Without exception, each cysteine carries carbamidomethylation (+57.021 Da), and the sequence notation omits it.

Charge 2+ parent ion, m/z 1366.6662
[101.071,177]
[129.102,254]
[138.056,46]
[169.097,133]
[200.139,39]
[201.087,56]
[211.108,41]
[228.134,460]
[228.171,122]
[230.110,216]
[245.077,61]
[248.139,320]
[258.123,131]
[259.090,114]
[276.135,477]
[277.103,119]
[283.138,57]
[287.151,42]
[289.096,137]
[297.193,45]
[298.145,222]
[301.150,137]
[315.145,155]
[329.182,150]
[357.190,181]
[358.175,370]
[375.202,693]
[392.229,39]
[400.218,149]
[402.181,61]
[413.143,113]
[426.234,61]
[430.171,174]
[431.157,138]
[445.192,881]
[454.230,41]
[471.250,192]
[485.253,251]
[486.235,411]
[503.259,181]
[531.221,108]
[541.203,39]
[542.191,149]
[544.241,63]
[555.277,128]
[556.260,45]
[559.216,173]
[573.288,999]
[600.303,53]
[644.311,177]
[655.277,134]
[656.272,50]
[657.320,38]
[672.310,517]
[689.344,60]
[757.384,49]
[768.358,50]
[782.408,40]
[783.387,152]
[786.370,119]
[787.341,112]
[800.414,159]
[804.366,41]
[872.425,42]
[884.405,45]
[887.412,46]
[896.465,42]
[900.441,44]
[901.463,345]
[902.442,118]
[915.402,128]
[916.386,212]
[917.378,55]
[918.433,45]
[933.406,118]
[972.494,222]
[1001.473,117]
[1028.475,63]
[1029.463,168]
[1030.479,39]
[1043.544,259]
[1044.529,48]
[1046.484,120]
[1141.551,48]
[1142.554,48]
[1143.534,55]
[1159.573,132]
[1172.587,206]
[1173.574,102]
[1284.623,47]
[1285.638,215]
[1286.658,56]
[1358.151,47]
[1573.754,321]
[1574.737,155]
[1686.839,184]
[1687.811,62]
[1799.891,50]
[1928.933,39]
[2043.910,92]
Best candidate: QFVQWDELLCQLEAATQVKPAEE
Reliability: near certain
Close rivals: nothing close
Calculated monoisotopic mass: 2731.3163 Da
Intensity explained: 80%
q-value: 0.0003
Protein: Dynactin subunit 3 (DCTN3, O75935)
Protein's organism: Homo sapiens
Observed mass: 2731.318 Da
Order taken from the database: Q1-F2, C10-L12, Q17-V18, P20-A21
Ion assignments: 573.288 [y5] | 445.192 [y4] | 375.202 [b3] | 672.310 [b5-NH3] | 276.135 [b2] | 228.134 [internal-VQ] | 486.235 [b4-NH3] | 358.175 [b3-NH3] | 901.463 [y8] | 1573.754 [y14] | 248.139 [a2] | 1043.544 [y10] | 485.253 [b4-H2O] | 972.494 [y9] | 916.386 [b7-NH3] | 1172.587 [y11] | 1686.839 [y15] | 357.190 [b3-H2O] | 503.259 [b4] | 101.071 [a1] | 430.171 [internal-QWD] | 559.216 [internal-QWDE] | 1029.463 [b8-NH3] | 800.414 [y7] | 315.145 [internal-QW] | 783.387 [y7-NH3] | 329.182 [internal-TQV] | 400.218 [internal-ATQV] | 431.157 [internal-WDE] | 301.150 [internal-ATQ] | 289.096 [internal-CQ] | 169.097 [internal-PA] | 1159.573 [b9] | 258.123 [b2-H2O] | 555.277 [y5-H2O] | 915.402 [b7-H2O] | 228.171 [internal-VK] | 1046.484 [b8] | 786.370 [b6-H2O] | 277.103 [y2] | 933.406 [b7] | 259.090 [y2-H2O] | 413.143 [internal-WDE-H2O] | 787.341 [b6-NH3] | 531.221 [internal-CQLE] | 2043.910 [b17-NH3] | 544.241 [internal-WDEL] | 1028.475 [b8-H2O] | 426.234 [internal-KPAE] | 245.077 [internal-DE] | 402.181 [internal-LCQ] | 689.344 [b5] | 283.138 [internal-ATQ-H2O] | 201.087 [internal-EA] | 1799.891 [y16] | 1142.554 [b9-NH3] | 1141.551 [b9-H2O] | 1284.623 [b22-NH3++] | 1358.151 [precursor-NH3++] | 556.260 [y5-NH3] | 297.193 [internal-KPA] | 287.151 [internal-QW-CO] | 804.366 [b6] | 782.408 [y7-H2O] | 1928.933 [y17] | 200.139 [internal-VQ-CO]

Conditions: Biological source: Homo sapiens. Conditions of this sample: run type: fraction series; material: kidney cortex biopsy, pooled; fraction: gel slice 20. Cleavage enzyme: trypsin. Run on Q Exactive HF.